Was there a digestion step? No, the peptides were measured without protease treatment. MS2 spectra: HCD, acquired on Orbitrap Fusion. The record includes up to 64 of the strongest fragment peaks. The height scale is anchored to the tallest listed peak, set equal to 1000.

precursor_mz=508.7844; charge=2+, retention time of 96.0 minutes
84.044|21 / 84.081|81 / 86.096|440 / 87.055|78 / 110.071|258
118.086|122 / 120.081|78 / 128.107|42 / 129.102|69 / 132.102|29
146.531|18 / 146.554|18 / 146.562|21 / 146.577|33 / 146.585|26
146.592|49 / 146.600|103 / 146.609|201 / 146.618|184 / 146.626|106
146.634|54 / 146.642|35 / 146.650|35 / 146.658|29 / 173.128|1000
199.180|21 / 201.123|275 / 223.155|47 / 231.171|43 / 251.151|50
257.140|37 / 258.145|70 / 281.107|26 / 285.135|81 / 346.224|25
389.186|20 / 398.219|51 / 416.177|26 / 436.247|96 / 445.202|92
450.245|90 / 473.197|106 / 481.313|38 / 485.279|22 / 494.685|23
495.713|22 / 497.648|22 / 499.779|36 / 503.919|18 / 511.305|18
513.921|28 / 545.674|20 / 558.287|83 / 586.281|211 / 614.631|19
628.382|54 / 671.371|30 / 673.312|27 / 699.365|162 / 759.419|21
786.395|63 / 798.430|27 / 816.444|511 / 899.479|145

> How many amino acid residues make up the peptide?
It has 9 residues.

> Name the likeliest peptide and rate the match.
SLGMFHLLV
Estimated confidence: 99%

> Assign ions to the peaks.
86.096 (imm(L/I)), 110.071 (imm(H)), 118.086 (y1), 120.081 (imm(F)), 173.128 (a2), 201.123 (b2), 223.155 (HL-CO internal), 231.171 (y2), 251.151 (HL internal), 257.140 (FH-CO internal), 258.145 (b3), 285.135 (FH internal), 389.186 (b4), 398.219 (FHL internal), 416.177 (MFH internal), 450.245 (b8^2), 473.197 (GMFH internal), 481.313 (y4), 499.779 (precursor-H2O^2), 511.305 (FHLL internal), 628.382 (y5), 673.312 (b6), 759.419 (y6), 786.395 (b7), 816.444 (y7), 899.479 (b8)

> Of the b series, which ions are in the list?
b2, b3, b4, b6, b7 and b8.

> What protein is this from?
Small ribosomal subunit protein mS29 (DAP3, P51398), residues 252 to 260.

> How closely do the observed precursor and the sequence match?
Theoretical m/z = 508.7835, thus error = +1.7 ppm.